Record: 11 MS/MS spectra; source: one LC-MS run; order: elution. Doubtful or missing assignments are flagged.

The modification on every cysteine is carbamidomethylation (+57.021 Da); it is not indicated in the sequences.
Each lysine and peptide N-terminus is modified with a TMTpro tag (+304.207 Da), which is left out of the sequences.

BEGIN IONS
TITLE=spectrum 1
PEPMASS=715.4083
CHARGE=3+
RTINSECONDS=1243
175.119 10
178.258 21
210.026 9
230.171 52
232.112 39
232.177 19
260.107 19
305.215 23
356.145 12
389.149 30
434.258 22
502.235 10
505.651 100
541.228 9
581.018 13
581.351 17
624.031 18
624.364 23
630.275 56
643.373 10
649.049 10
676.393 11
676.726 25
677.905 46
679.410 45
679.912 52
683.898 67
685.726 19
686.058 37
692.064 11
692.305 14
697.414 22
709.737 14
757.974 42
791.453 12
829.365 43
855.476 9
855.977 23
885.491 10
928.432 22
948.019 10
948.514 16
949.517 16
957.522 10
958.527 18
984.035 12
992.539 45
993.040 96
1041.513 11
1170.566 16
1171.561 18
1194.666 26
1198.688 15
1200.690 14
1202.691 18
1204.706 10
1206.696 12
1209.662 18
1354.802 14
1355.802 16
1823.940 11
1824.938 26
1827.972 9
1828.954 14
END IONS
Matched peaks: 305.215 is intact tag, 434.258 is b1, 630.275 is y6, 709.737 is prec-NH3 3+, 757.974 is b5 2+, 855.977 is y10 2+
Matches:
* ETKKDPEEGQA - 60%
Observed mass: 2143.203 Da

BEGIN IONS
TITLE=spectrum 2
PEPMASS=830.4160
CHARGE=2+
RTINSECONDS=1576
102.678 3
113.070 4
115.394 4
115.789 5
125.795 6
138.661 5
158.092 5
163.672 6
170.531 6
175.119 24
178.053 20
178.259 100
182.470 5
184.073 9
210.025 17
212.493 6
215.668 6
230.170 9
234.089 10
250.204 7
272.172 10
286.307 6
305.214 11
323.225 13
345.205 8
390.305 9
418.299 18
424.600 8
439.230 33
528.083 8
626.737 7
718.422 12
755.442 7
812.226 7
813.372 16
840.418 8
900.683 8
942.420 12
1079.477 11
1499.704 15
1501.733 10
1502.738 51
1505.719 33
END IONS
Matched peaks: 158.092 is y1-NH3, 175.119 is y1, 305.214 is intact tag, 390.305 is a1, 418.299 is b1, 439.230 is y3, 718.422 is b3, 813.372 is y7, 942.420 is y8, 1079.477 is y9
Matches:
* LYHEATSDTYR - 90%
Mods: only the fixed ones; Mass error: -3.0 ppm; Share of listed intensity explained: 26%; Bond coverage: 6 of 10; Observed mass: 1658.817 Da

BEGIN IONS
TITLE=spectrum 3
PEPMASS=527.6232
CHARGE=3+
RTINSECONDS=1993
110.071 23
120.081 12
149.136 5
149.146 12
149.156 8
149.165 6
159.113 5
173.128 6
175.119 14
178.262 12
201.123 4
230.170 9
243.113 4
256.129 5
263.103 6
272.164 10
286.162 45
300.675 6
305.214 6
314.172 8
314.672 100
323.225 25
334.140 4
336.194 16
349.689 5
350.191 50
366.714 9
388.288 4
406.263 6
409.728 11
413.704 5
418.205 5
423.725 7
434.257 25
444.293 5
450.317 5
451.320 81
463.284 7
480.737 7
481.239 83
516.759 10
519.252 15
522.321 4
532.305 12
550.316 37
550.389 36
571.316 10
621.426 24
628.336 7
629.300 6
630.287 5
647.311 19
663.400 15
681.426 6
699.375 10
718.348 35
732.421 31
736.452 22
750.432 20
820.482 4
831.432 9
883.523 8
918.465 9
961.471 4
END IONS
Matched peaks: 175.119 is y1, 305.214 is intact tag, 406.263 is b1, 418.205 is y3, 463.284 is b2, 519.252 is y4, 522.321 is a3, 532.305 is b3-H2O, 550.316 is b3, 629.300 is y5-H2O, 630.287 is y5-NH3, 647.311 is y5, 663.400 is b4, 718.348 is y6, 732.421 is b5-H2O, 750.432 is b5, 831.432 is y7, 918.465 is y8
Matches:
* TGSISLAQTQDR - 99%
Mods: only the fixed ones; Mass error: -0.8 ppm; Share of listed intensity explained: 25%; Bond coverage: 10 of 11; Observed mass: 1579.848 Da
Likely interfering peptide: EHGAFDAVK (3+), giving 451.320 is y1, 550.389 is y2, 571.316 is b2, 621.426 is y3, 628.336 is b3, 699.375 is b4, 736.452 is y4, 883.523 is y5, 961.471 is b6

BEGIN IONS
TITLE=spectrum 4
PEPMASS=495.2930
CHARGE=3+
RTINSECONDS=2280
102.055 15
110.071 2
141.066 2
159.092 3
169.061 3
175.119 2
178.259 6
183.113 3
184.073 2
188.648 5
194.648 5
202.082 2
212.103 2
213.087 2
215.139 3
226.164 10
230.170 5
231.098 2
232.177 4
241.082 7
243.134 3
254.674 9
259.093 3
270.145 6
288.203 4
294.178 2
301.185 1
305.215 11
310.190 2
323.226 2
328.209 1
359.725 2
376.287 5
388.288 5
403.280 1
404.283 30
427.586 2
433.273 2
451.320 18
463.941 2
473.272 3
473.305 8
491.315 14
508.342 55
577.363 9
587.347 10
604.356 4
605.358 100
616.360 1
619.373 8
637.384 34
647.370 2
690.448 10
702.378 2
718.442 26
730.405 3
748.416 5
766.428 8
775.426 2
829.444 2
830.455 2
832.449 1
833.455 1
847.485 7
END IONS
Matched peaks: 102.055 is imm. E, 184.073 is int SN-H2O, 202.082 is int SN, 215.139 is int LE-CO, 226.164 is y1 2+, 231.098 is int EE-CO, 241.082 is int EE-H2O, 243.134 is int LE, 254.674 is y2 2+, 259.093 is int EE, 305.215 is intact tag, 310.190 is y3-H2O 2+, 376.287 is a1, 404.283 is b1, 451.320 is y1, 473.305 is b2-H2O, 491.315 is b2, 508.342 is y2, 577.363 is a3, 587.347 is b3-H2O, 605.358 is b3, 619.373 is y3-H2O, 637.384 is y3, 690.448 is a4, 718.442 is b4, 748.416 is y4-H2O, 766.428 is y4, 830.455 is b5-NH3, 847.485 is b5
Matches:
* VSNLEEGK - 99%
Mods: only the fixed ones; Mass error: +2.2 ppm; Share of listed intensity explained: 81%; Bond coverage: 7 of 7; Observed mass: 1482.857 Da

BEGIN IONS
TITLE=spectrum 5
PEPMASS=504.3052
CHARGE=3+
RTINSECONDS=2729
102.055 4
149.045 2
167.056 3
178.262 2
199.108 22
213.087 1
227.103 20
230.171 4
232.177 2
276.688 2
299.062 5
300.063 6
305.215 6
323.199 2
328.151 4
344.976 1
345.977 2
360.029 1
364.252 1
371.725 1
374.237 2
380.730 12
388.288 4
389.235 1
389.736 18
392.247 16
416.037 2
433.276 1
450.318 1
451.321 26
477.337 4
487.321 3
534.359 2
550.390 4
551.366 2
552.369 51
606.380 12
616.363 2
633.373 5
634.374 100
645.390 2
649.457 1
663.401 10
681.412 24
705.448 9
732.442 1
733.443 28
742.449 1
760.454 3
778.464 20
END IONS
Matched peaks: 102.055 is imm. E, 199.108 is int PE-CO, 227.103 is int PE, 276.688 is y2 2+, 305.215 is intact tag, 328.151 is int PET, 364.252 is a1, 380.730 is y4-H2O 2+, 389.736 is y4 2+, 392.247 is b1, 451.321 is y1, 477.337 is a2, 487.321 is b2-H2O, 534.359 is y2-H2O, 552.369 is y2, 606.380 is a3, 616.363 is b3-H2O, 634.374 is b3, 663.401 is y3-H2O, 681.412 is y3, 705.448 is a4, 733.443 is b4, 760.454 is y4-H2O, 778.464 is y4
Matches:
* SIEVPETK - 99%
Mods: only the fixed ones; Mass error: +2.5 ppm; Share of listed intensity explained: 87%; Bond coverage: 6 of 7; Observed mass: 1509.894 Da

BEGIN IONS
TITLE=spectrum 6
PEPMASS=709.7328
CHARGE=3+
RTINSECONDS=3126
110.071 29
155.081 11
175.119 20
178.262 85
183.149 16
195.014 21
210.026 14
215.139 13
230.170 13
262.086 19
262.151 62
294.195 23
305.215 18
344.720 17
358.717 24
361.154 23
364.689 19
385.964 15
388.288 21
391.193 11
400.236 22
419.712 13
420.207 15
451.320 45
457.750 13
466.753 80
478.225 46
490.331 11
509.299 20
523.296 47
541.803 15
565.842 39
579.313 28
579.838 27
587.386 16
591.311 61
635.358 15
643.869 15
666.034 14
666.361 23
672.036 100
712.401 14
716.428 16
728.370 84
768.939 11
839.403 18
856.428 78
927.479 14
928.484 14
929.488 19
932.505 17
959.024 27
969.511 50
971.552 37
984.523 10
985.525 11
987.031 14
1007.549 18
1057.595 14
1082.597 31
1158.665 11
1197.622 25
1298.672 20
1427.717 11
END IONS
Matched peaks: 110.071 is imm. H, 305.215 is intact tag, 451.320 is y1, 490.331 is a2, 541.803 is y6 2+, 712.401 is y9 2+, 932.505 is b6, 969.511 is y5, 1082.597 is y6, 1158.665 is b8
Matches:
* NVEGLDLLFM[Oxidation]SHK - 90%
Mods: oxidation on M10; Mass error: +3.5 ppm; Share of listed intensity explained: 14%; Bond coverage: 5 of 12; Observed mass: 2126.177 Da

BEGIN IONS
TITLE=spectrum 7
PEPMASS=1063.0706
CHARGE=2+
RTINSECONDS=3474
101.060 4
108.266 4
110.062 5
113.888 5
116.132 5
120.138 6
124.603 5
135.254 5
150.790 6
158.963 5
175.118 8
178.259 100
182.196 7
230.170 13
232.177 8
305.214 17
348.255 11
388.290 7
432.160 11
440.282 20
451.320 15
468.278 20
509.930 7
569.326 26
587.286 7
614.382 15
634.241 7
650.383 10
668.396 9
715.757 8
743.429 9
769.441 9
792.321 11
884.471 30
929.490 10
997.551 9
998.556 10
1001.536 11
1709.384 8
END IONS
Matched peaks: 305.214 is intact tag, 440.282 is a1, 451.320 is y1, 468.278 is b1, 569.326 is b2, 614.382 is y2, 650.383 is b3-H2O, 668.396 is b3, 743.429 is y3, 769.441 is b4, 884.471 is b5, 929.490 is y5, 997.551 is b6, 998.556 is b6 isotope
Matches:
* YTVTDLQAGEEYK - 99%
Mods: only the fixed ones; Mass error: +1.4 ppm; Share of listed intensity explained: 43%; Bond coverage: 10 of 12; Observed mass: 2124.127 Da

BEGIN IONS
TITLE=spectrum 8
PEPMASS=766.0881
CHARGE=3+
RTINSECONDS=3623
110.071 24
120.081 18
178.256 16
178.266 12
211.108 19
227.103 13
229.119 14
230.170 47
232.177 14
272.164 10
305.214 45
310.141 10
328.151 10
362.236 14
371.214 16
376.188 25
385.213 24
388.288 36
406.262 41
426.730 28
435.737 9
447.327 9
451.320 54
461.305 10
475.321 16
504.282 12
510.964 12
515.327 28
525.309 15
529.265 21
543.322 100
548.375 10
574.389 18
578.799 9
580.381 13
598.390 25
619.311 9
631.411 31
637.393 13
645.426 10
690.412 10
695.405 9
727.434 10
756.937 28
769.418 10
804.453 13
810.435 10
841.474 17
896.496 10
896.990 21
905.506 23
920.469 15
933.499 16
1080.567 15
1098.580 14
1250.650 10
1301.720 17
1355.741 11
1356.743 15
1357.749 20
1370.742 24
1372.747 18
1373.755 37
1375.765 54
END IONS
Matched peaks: 110.071 is imm. H, 305.214 is intact tag, 451.320 is y1, 529.265 is b6 2+, 543.322 is b2-H2O, 578.799 is b7 2+, 920.469 is b5
Matches:
* QQETEHVYELLGNK - 90%
Mods: only the fixed ones; Mass error: +3.0 ppm; Share of listed intensity explained: 21%; Bond coverage: 4 of 13; Observed mass: 2295.242 Da

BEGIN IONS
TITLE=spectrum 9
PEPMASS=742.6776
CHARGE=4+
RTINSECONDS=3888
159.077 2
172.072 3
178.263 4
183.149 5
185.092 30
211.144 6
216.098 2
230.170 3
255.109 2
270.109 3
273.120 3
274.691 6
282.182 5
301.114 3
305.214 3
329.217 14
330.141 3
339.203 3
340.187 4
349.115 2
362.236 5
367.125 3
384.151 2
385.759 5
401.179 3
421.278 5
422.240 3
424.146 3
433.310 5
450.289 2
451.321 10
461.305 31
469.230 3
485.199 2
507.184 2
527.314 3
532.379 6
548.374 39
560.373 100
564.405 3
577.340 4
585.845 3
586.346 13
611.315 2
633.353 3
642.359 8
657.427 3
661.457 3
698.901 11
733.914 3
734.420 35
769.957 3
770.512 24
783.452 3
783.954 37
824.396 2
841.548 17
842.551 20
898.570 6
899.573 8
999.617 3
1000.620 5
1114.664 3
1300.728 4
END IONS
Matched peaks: 255.109 is int NSA-H2O, 273.120 is int NSA, 274.691 is y2 2+, 282.182 is int ALP, 305.214 is intact tag, 340.187 is int PLE, 362.236 is b1, 421.278 is a2, 433.310 is y1-H2O, 451.321 is y1, 469.230 is int PLEE, 527.314 is b5 2+, 548.374 is y2, 633.353 is b7-H2O 2+, 642.359 is b7 2+, 661.457 is y3, 698.901 is b8 2+, 734.420 is b9 2+, 783.954 is b10 2+
Matches:
* GSGKDETIAVPLEENSALPK - 90%
Mods: only the fixed ones; Mass error: +2.3 ppm; Share of listed intensity explained: 34%; Bond coverage: 9 of 19; Observed mass: 2966.681 Da

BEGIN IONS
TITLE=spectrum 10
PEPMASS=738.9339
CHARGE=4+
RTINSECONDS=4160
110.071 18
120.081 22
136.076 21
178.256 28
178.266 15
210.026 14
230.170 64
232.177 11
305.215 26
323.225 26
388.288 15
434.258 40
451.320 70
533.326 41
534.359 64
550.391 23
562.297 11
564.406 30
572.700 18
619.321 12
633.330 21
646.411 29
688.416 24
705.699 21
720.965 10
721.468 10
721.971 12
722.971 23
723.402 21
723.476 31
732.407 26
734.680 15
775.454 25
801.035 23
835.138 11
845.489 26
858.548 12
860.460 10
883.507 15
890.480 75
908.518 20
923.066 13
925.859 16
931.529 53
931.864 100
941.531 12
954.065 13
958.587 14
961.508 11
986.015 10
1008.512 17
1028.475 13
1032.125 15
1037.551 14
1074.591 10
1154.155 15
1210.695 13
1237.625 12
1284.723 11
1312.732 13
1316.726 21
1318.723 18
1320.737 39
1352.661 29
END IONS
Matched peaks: 120.081 is imm. F, 305.215 is intact tag, 434.258 is b1, 451.320 is y1, 533.326 is b2, 534.359 is y6 3+, 550.391 is y2, 572.700 is y7 3+, 646.411 is b3, 688.416 is y10 3+, 734.680 is prec-NH3 4+, 775.454 is b4, 801.035 is y6 2+, 858.548 is y7 2+, 890.480 is b5, 923.066 is y8 2+, 958.587 is y9 2+, 986.015 is b12 2+, 1032.125 is y10 2+, 1037.551 is b6, 1154.155 is y12 2+, 1210.695 is y13 2+, 1237.625 is b8, 1352.661 is b9
Matches:
* EVLEDFAEDGEKKVK - 99%
Mods: only the fixed ones; Mass error: +3.5 ppm; Share of listed intensity explained: 42%; Bond coverage: 12 of 14; Observed mass: 2951.706 Da

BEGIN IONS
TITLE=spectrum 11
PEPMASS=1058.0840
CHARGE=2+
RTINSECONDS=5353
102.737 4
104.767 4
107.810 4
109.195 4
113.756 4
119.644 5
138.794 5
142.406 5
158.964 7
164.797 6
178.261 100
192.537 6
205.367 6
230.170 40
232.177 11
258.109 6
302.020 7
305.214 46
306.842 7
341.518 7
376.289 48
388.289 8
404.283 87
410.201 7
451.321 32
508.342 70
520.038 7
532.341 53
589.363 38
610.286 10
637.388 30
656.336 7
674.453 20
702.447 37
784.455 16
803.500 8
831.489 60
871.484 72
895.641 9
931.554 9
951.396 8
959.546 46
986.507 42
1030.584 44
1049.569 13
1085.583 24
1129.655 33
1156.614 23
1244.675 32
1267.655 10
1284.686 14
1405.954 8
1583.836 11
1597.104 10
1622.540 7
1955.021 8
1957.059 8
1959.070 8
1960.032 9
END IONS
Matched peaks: 258.109 is int EQ, 305.214 is intact tag, 376.289 is a1, 404.283 is b1, 451.321 is y1, 508.342 is y2, 532.341 is b2, 589.363 is b3, 637.388 is y3, 674.453 is a4, 702.447 is b4, 784.455 is y4, 803.500 is a5, 831.489 is b5, 871.484 is y5, 931.554 is a6, 959.546 is b6, 986.507 is y6, 1030.584 is b7, 1049.569 is prec-NH3 2+, 1085.583 is y7, 1129.655 is b8, 1156.614 is y8, 1244.675 is b9, 1267.655 is y9-NH3, 1284.686 is y9, 1583.836 is y12
Matches:
* VQGLEQAVDSFEGK - 99%
Mods: only the fixed ones; Mass error: +1.4 ppm; Share of listed intensity explained: 73%; Bond coverage: 13 of 13; Observed mass: 2114.153 Da

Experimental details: The origin of the sample is Mus musculus. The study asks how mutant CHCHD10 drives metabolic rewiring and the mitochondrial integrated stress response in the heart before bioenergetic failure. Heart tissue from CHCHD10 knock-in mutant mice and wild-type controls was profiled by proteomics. The sample: material: heart. Digestion protease: trypsin. The peptide ions were fragmented by HCD; the mass spectrometer was Orbitrap Fusion Lumos.